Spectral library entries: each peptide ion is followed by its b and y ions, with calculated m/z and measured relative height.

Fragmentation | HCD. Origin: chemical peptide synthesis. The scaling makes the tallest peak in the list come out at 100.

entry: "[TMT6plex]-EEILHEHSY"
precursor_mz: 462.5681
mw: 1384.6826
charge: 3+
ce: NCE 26
MZ: [182.081, 269.113, 336.640, 359.213, 393.182, 406.172, 426.245, 449.725, 488.255, 490.766, 535.215, 559.296, 601.339, 602.812, 672.274, 714.424, 785.358, 851.482, 980.525]
abundance: [38, 44, 20, 7, 5, 18, 17, 4, 76, 35, 14, 100, 100, 52, 45, 49, 11, 11, 27]
annotation: ["y1", "y2", "y5++", "b1", "y6++", "y3", "b5++", "y7++", "b2", "b6++", "y4", "b7++", "b3", "b8++", "y5", "b4", "y6", "b5", "b6"]

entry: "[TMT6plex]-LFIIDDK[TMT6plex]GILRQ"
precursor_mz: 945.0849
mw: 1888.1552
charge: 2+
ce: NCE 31
MZ: [343.254, 472.316, 490.323, 529.830, 603.407, 716.491, 831.518, 872.050, 943.625, 946.545, 1058.652, 1286.763, 1546.915]
abundance: [50, 50, 50, 50, 33, 17, 67, 67, 100, 83, 67, 17, 33]
annotation: ["b1", "y6++", "b2", "y7++", "b3", "b4", "b5", "b11++", "y6", "b6", "y7", "y9", "y11"]

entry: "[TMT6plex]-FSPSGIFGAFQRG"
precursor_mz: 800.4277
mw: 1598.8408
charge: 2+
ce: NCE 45
MZ: [232.140, 360.199, 377.239, 464.271, 507.267, 635.326, 648.355, 705.377, 782.394, 818.461, 952.500, 965.529, 1022.551, 1039.532, 1136.585, 1223.617]
abundance: [15, 12, 100, 70, 13, 21, 15, 94, 14, 60, 13, 11, 17, 10, 35, 12]
annotation: ["y2", "y3", "b1", "b2", "y4", "y6", "b4", "b5", "y7", "b6", "y9", "b7", "b8", "y10", "y11", "y12"]

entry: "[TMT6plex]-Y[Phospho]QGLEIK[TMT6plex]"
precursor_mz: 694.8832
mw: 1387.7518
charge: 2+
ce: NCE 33
MZ: [376.276, 473.200, 489.360, 601.258, 618.402, 658.280, 731.486, 771.364, 788.508, 900.407, 916.567, 1013.491]
abundance: [100, 47, 68, 30, 33, 17, 11, 24, 30, 53, 26, 38]
annotation: ["y1", "b1", "y2", "b2", "y3", "b3", "y4", "b4", "y5", "b5", "y6", "b6"]

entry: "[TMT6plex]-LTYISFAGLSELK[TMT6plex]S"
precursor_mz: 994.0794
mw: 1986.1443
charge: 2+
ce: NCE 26
MZ: [343.254, 444.302, 463.308, 576.392, 607.365, 720.449, 792.466, 807.481, 905.551, 941.558, 954.550, 962.572, 1025.587, 1033.609, 1082.608, 1180.677, 1195.692, 1267.710, 1380.794]
abundance: [32, 17, 11, 16, 25, 37, 23, 12, 8, 100, 14, 32, 24, 16, 7, 11, 13, 28, 7]
annotation: ["b1", "b2", "y2", "y3", "b3", "b4", "y5", "b5", "y6", "b13++", "b6", "y7", "b7", "y8", "b8", "y9", "b9", "y10", "y11"]

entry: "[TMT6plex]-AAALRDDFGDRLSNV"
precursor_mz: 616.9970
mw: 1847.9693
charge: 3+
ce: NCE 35
MZ: [356.737, 372.244, 414.250, 443.282, 471.764, 556.366, 588.346, 631.322, 760.395, 907.463]
abundance: [15, 8, 23, 31, 100, 15, 23, 31, 8, 23]
annotation: ["b5++", "b2", "b6++", "b3", "b7++", "b4", "y5", "b10++", "y7", "y8"]

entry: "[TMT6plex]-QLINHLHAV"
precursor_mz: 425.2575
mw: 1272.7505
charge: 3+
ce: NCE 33
MZ: [118.086, 189.123, 288.666, 326.182, 345.688, 358.229, 418.253, 439.266, 471.313, 474.795, 543.325, 576.325, 578.843, 584.397, 690.368, 698.440, 835.499, 948.583]
abundance: [16, 21, 6, 27, 3, 91, 61, 9, 100, 24, 22, 6, 4, 21, 10, 35, 17, 14]
annotation: ["y1", "y2", "y5++", "y3", "y6++", "b1", "b5++", "y4", "b2", "b6++", "b7++", "y5", "b8++", "b3", "y6", "b4", "b5", "b6"]

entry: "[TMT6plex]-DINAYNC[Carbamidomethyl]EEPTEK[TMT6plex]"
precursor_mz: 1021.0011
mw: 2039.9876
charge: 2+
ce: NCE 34
MZ: [345.197, 376.276, 458.281, 505.318, 572.324, 643.361, 703.419, 806.425, 832.461, 920.468, 961.504, 1080.498, 1121.535, 1209.541, 1235.578, 1338.583, 1398.641, 1469.678, 1665.726]
abundance: [70, 55, 29, 15, 44, 43, 100, 29, 20, 17, 9, 10, 11, 16, 14, 28, 9, 8, 4]
annotation: ["b1", "y1", "b2", "y2", "b3", "b4", "y4", "b5", "y5", "b6", "y6", "b7", "y7", "b8", "y8", "b9", "y9", "y10", "b12"]

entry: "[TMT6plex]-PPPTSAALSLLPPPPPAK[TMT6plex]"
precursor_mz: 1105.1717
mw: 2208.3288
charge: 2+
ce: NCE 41
MZ: [376.276, 544.366, 641.418, 738.471, 780.445, 835.524, 851.482, 932.577, 964.567, 1051.599, 1164.683, 1277.767]
abundance: [25, 39, 100, 91, 28, 47, 38, 14, 15, 35, 20, 11]
annotation: ["y1", "y3", "y4", "y5", "b6", "y6", "b7", "y7", "b8", "b9", "b10", "b11"]

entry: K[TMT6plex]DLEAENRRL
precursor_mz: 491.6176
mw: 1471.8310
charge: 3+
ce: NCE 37
MZ: [222.656, 279.677, 288.203, 358.213, 379.717, 444.238, 473.292, 500.780, 586.376, 715.419, 758.427, 786.456, 915.498]
abundance: [2, 24, 4, 2, 32, 47, 100, 66, 25, 19, 3, 3, 6]
annotation: ["y3++", "y4++", "y2", "b4++", "y6++", "y7++", "b2", "y8++", "b3", "b4", "y6", "b5", "b6"]

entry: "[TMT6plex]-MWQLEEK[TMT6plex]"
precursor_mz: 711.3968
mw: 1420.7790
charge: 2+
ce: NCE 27
MZ: [361.211, 376.276, 505.318, 531.295, 547.290, 634.361, 675.349, 747.445, 788.433, 875.504, 917.475, 1046.518, 1061.583]
abundance: [100, 52, 32, 3, 31, 32, 31, 27, 12, 14, 12, 9, 25]
annotation: ["b1", "y1", "y2", "y6++", "b2", "y3", "b3", "y4", "b4", "y5", "b5", "b6", "y6"]

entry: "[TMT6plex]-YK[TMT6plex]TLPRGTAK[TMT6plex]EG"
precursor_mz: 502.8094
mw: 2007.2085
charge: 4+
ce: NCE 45
MZ: [375.749, 393.234, 406.597, 426.273, 482.815, 522.804, 531.342, 539.335, 562.340, 579.346, 629.869, 633.377, 688.427, 723.945, 734.425, 791.446, 808.498, 1044.600]
abundance: [40, 22, 16, 99, 100, 14, 6, 6, 44, 14, 18, 32, 6, 17, 11, 44, 9, 6]
annotation: ["b2++", "b1", "b6+++", "b3++", "b4++", "y8++", "b5++", "y11+++", "y3", "y9++", "y10++", "y4", "b8++", "b9++", "y5", "y6", "y11++", "y8"]